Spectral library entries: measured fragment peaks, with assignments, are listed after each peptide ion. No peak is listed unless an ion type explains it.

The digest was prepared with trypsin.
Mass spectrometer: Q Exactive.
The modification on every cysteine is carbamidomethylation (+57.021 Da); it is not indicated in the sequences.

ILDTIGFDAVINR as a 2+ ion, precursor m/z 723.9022
1) (120.0814 3) immonium F
2) (171.1130 1) IG internal
3) (175.1193 5) y1
4) (187.1445 3) TI-CO internal
5) (199.1808 19) a2
6) (215.1397 1) TI internal
7) (217.0824 6) DT internal
8) (227.1756 12) b2
9) (229.1188 2) LD internal
10) (272.1360 3) y2-NH3
11) (286.1404 2) DAV internal
12) (289.1624 2) y2
13) (312.1556 11) LDT-H2O internal
14) (330.1665 7) LDT internal
15) (342.2026 6) b3
16) (385.2206 1) y3-NH3
17) (391.1635 3) GFDA internal
18) (402.2467 5) y3
19) (415.2568 2) a4
20) (425.2400 11) b4-H2O
21) (443.2507 8) b4
22) (501.3162 3) y4
23) (572.3525 35) y5
24) (687.3793 12) y6
25) (834.4493 16) y7
26) (874.4453 2) y8-NH3
27) (891.4702 100) y8
28) (1004.5546 24) y9
29) (1105.6018 21) y10
30) (1202.6172 6) y11-H2O
31) (1220.6306 37) y11
32) (1333.7090 4) y12
Estimated confidence: firm

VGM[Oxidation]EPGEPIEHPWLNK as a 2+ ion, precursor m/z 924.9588
1) (157.0975 5) b2
2) (240.1348 5) b3-CH4SO
3) (261.1563 8) y2
4) (277.0854 7) M[Oxidation]E internal
5) (284.1237 7) EPG internal
6) (284.1400 6) PW internal
7) (304.1331 15) b3
8) (334.1078 5) GM[Oxidation]E internal
9) (369.1777 5) b4-CH4SO
10) (374.2393 5) y3
11) (433.1775 15) b4
12) (477.2468 7) PIEH internal
13) (560.3240 6) y4
14) (657.3713 55) y5
15) (794.4324 9) y6
16) (1133.6130 73) y9
17) (1416.7272 100) y12
18) (1527.7642 7) y13-H2O
Estimated confidence: good

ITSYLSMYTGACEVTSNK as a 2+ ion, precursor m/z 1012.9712
1) (129.1022 35) y1-H2O
2) (136.0760 97) immonium Y
3) (187.1443 27) a2
4) (197.1285 37) b2-H2O
5) (201.1235 11) LS internal
6) (215.1399 51) b2
7) (223.1086 49) SY-CO internal
8) (251.1025 34) SY internal
9) (261.1555 23) y2
10) (284.1606 99) b3-H2O
11) (289.0981 10) GAC internal
12) (290.0804 28) CE internal
13) (334.1397 53) TSY-H2O internal
14) (346.1768 13) SYL-H2O internal
15) (348.1901 24) y3
16) (352.1504 35) TSY internal
17) (364.1860 25) SYL internal
18) (389.1497 16) CEV internal
19) (437.2370 27) a4
20) (447.2250 15) b4-H2O
21) (449.2372 100) y4
22) (465.2344 15) b4
23) (548.3033 27) y5
24) (677.3430 11) y6
25) (965.4297 39) y9
26) (1066.4670 50) y10
27) (1229.5374 90) y11
28) (1360.5708 38) y12
29) (1447.6008 67) y13
Estimated confidence: firm

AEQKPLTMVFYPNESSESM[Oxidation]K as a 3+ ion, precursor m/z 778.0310
1) (101.0704 8) immonium Q
2) (102.0552 13) immonium E
3) (120.0805 89) immonium F
4) (129.1017 24) y1-H2O
5) (130.0858 7) y1-NH3
6) (136.0754 100) immonium Y
7) (147.1125 12) y1
8) (173.0914 9) a2
9) (201.0864 12) b2
10) (212.1025 19) PN internal
11) (233.0944 7) TM internal
12) (294.1484 6) y2
13) (312.1907 7) PLT internal
14) (317.1805 8) y3-CH4SO
15) (329.1437 6) b3
16) (341.1454 14) PNE internal
17) (381.1776 10) y3
18) (443.2318 8) PLTM internal
19) (504.2038 7) y9-NH3^2
20) (533.2512 7) y5-CH4SO
21) (542.2954 9) PLTMV internal
22) (620.2826 13) y6-CH4SO
23) (684.2853 6) y6
24) (749.3262 6) y7-CH4SO
25) (768.4192 13) b7
26) (863.3696 10) y8-CH4SO
27) (899.4596 35) b8
28) (927.3661 8) y8
29) (960.4250 67) y9-CH4SO
30) (998.5345 15) b9
31) (1024.4219 78) y9
32) (1123.4792 12) y10-CH4SO
Estimated confidence: firm